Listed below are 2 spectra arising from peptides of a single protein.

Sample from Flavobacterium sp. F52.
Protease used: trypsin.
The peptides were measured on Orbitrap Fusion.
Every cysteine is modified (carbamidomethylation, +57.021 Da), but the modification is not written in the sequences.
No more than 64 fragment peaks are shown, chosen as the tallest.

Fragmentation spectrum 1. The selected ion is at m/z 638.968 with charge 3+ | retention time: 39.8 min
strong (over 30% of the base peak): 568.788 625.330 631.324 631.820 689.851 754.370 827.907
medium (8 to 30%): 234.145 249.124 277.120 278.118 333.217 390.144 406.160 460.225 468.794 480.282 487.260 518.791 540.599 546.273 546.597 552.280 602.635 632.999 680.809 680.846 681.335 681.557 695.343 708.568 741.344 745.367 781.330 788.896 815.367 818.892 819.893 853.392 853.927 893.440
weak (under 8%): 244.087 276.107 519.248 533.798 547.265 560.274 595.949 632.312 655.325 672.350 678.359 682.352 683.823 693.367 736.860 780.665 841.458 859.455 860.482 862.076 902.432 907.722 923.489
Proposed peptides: {"EMFEELYNHELFVSK": 0.99}
Fragment annotation:
- 234.145: y2
- 333.217: y3
- 480.282: y4
- 859.455: y7
- 487.260: y8 2+
- 568.788: y9 2+
- 625.330: y10 2+
- 689.851: y11 2+
- 754.370: y12 2+
- 827.907: y13 2+
- 893.440: y14 2+
- 841.458: y7-H2O
- 560.274: y9-NH3 2+
- 680.846: y11-H2O 2+
- 681.335: y11-NH3 2+
- 745.367: y12-H2O 2+
- 818.892: y13-H2O 2+
- 390.144: b3-H2O
- 406.160: int(FEE)
- 519.248: int(FEEL)

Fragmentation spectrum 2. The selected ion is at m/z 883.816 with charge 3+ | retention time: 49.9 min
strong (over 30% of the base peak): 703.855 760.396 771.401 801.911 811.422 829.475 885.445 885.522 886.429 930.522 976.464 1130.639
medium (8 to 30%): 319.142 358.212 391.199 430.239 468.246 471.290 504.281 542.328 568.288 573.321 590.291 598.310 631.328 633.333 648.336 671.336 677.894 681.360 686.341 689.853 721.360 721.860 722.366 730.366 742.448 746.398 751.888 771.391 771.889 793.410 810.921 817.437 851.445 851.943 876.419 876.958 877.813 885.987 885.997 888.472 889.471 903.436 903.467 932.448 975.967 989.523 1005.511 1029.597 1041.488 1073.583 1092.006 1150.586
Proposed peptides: {"GGLYLFDRDIQQLTVTSSIAINPK": 0.99}
Fragment annotation:
- 358.212: y3
- 471.290: y4
- 542.328: y5
- 742.448: y7
- 829.475: y8
- 930.522: y9
- 1029.597: y10
- 1130.639: y11
- 1073.583: y19 2+
- 391.199: b4
- 504.281: b5
- 1150.586: b10
- 703.855: b12 2+
- 760.396: b13 2+
- 810.921: b14 2+
- 633.333: b6-H2O
- 751.888: b13-NH3 2+
- 801.911: b14-H2O 2+
- 851.445: b15-H2O 2+
- 851.943: b15-NH3 2+
- 877.813: precursor-H2O 3+
- 811.422: b14 2+ isotope

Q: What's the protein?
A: Ferritin (ftnA_1, A0A1G5C9Q7, Flavobacterium anhuiense).

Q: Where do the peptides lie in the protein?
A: EMFEELYNHELFVSK (85-99), GGLYLFDRDIQQLTVTSSIAINPK (149-172).

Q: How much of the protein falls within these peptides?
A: Of 172 residues, they cover 39 (23%).